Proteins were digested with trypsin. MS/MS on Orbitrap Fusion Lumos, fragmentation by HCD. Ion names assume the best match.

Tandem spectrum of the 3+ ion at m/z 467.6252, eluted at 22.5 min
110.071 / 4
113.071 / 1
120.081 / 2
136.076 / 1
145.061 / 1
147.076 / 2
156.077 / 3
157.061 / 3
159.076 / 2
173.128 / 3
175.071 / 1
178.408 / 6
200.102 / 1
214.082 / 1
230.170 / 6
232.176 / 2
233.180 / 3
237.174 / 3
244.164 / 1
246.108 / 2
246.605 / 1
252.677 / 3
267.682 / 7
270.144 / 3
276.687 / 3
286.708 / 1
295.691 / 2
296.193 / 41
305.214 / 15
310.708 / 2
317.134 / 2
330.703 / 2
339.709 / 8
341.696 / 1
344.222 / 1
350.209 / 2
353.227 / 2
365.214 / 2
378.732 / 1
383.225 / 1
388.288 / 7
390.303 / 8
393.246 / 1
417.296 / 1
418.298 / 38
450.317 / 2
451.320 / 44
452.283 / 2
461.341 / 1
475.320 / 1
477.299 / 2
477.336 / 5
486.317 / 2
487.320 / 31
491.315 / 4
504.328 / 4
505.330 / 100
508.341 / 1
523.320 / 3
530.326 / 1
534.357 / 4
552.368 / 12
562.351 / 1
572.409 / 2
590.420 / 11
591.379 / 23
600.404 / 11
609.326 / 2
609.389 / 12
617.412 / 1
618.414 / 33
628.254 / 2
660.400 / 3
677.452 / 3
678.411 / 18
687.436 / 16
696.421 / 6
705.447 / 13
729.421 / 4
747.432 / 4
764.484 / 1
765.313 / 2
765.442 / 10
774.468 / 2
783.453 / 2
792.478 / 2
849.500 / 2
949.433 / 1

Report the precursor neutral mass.
Subtract 1.00728 from the m/z and multiply the result by 3: 1399.854 Da.

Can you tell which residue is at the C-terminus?
Lysine, K.

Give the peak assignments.
451.320	y1 +K[TMTpro]
552.368	y2 +T
276.687	y2^2
609.389	y3 +G
696.421	y4 +S
783.453	y5 +S
418.298	b1 +[TMTpro]-L
505.330	b2 +S
618.414	b3 +L
705.447	b4 +S
792.478	b5 +S
849.500	b6 +G
534.357	y2-H2O
267.682	y2-H2O^2
591.379	y3-H2O
296.193	y3-H2O^2
678.411	y4-H2O
339.709	y4-H2O^2
765.442	y5-H2O
383.225	y5-H2O^2
487.320	b2-H2O
600.404	b3-H2O
687.436	b4-H2O
774.468	b5-H2O
390.303	a1
477.336	a2
590.420	a3
677.452	a4
764.484	a5
145.061	internal-SG
147.076	internal-SS-CO
157.061	internal-SS-H2O
159.076	internal-GT
175.071	internal-SS
246.108	internal-SGT
305.214	whole tag

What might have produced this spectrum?
* [TMTpro]-LSLSSGTK[TMTpro] | 99%

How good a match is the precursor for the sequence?
Compared with the calculated m/z (467.6250), the error amounts to +0.4 ppm.

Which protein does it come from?
Serine/threonine-protein phosphatase 4 regulatory subunit 3A (PPP4R3A, Q6IN85), residues 746 to 753.